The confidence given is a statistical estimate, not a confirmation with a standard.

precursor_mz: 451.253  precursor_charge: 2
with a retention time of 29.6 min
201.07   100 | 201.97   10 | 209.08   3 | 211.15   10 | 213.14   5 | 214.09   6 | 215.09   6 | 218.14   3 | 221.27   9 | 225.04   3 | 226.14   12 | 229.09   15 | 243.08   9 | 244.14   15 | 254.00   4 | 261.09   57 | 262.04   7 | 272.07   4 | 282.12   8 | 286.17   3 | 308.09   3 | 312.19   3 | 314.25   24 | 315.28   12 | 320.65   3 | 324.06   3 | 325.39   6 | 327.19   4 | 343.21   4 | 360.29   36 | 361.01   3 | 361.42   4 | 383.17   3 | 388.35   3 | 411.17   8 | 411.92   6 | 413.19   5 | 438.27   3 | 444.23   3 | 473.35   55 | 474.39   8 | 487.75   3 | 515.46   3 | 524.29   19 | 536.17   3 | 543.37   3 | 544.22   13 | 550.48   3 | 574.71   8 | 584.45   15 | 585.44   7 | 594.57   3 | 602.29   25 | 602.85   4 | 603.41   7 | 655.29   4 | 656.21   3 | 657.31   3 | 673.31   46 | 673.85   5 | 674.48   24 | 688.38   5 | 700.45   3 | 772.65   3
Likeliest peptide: EVAEIVNK 99%
Calculated monoisotopic mass: 900.4916 Da | Share of listed intensity explained: 61% | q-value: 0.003 | Precursor neutral mass: 900.491 Da | Residues whose order the peaks leave open: E1-V2, N7-K8
What each peak is: y2 = 261.09, y3 = 360.29, y4 = 473.35, y5 = 602.29, y6 = 673.31, b2 = 229.09, y2-H2O = 243.08, y2-NH3 = 244.14, y3-NH3 = 343.21, y6-H2O = 655.29, b2-H2O = 211.15, b3-H2O = 282.12, b4-H2O = 411.17, b5-H2O = 524.29, a2 = 201.07, a3 = 272.07, y4 iso1 = 474.39

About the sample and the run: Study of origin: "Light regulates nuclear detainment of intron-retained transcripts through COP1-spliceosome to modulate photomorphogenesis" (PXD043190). Sample species: Arabidopsis thaliana. Experimental condition: genotype: DCS6 overexpression (YFP tag); treatment: immunoprecipitation bait DCS6 (YFP tag). Digestion protease: trypsin. The instrument in this experiment was Orbitrap Fusion; ions were fragmented by HCD. Fragment tolerance: 0.5 m/z.